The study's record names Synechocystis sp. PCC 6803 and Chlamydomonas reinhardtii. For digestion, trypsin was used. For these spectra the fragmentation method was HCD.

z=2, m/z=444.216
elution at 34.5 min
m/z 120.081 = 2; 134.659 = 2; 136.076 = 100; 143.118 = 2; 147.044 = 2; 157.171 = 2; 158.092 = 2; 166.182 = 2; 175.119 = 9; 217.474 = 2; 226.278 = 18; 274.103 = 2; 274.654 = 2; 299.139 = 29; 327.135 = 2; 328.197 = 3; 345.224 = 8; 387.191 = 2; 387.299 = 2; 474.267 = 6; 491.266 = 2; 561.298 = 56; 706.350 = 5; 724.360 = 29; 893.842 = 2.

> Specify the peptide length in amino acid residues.
Number of residues: 7.

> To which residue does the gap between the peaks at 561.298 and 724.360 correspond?
That is a gap of 163.062, so it matches tyrosine (Y) (residue mass 163.063).

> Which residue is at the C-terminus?
R = arginine.

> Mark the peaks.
{"136.076": "imm(Y)", "158.092": "y1-NH3", "175.119": "y1", "274.103": "int(SEG)", "299.139": "a2", "327.135": "b2", "328.197": "y3-NH3", "345.224": "y3", "474.267": "y4", "561.298": "y5", "706.350": "y6-H2O", "724.360": "y6"}

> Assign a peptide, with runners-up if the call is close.
- YYSEGIR (0.99)